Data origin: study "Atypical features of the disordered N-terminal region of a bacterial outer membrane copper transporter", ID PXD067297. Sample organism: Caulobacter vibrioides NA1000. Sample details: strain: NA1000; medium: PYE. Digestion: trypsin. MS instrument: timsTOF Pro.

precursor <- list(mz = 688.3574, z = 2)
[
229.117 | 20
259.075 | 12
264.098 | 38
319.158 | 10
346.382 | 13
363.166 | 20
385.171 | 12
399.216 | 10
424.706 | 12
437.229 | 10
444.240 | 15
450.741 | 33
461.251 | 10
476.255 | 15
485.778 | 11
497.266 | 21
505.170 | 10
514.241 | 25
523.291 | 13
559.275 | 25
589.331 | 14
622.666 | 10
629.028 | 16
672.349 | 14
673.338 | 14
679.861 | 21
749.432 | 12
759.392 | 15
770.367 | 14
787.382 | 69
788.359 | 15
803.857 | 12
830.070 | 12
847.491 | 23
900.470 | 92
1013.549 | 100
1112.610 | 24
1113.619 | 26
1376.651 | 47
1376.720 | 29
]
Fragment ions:
- y3, 264.098
- y4, 363.166
- y5, 476.255
- y6, 589.331
- b4, 444.240
- b5, 559.275
- b7, 787.382
- b8, 900.470
- b8^2, 450.741
- b9, 1013.549
- b10, 1112.610
- b7-NH3, 770.367
- internal-DI, 229.117
- b10+i, 1113.619
Best hit: KSDIDEVILVGGM
Confidence: very strong
Mods: none; Calculated monoisotopic mass: 1374.7065 Da; Precursor mass error: -4.5 ppm; Explained intensity: 55%; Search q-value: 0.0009; Protein's organism: Caulobacter vibrioides; Order not fixed by the main ion series: K1-I4, E6-V7, G11-M13